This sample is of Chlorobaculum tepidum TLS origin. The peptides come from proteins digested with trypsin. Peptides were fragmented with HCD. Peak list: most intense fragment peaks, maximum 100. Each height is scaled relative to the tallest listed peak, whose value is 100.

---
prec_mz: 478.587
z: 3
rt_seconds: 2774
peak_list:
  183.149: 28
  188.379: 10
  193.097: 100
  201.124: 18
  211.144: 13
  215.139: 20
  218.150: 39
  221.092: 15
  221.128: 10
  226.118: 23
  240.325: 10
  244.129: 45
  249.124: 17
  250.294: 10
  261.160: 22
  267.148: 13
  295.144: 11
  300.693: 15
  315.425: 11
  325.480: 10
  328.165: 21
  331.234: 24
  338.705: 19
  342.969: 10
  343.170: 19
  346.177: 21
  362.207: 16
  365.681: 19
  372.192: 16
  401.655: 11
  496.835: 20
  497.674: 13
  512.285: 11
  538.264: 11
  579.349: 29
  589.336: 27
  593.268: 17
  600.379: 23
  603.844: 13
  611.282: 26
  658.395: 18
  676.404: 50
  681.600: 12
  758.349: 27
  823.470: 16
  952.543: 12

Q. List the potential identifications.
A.
- GYDKFFPTFLAK	99%

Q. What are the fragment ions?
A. 193.10 [a2], 676.40 [y6], 244.13 [internal-DK], 218.15 [y2], 579.35 [y5], 758.35 [b6], 611.28 [b5], 331.23 [y3], 261.16 [internal-FL], 346.18 [internal-FPT], 328.17 [internal-FPT-H2O], 338.71 [y6^2], 201.12 [y2-NH3], 658.40 [y6-H2O], 593.27 [b5-H2O], 249.12 [internal-TF], 362.21 [internal-TFL], 823.47 [y7], 221.09 [b2], 267.15 [internal-FF-CO], 538.26 [internal-DKFF], 295.14 [internal-FF], 221.13 [internal-TF-CO]

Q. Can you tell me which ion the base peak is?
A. That's a2 at m/z 193.097, in other words the first 2 residues (GY), charge 1+, minus CO.

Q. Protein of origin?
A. Cytochrome bc complex cytochrome b subunit (petB, Q9F721), residues 297 to 308.

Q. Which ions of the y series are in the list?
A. y2, y3, y5, y6 and y7.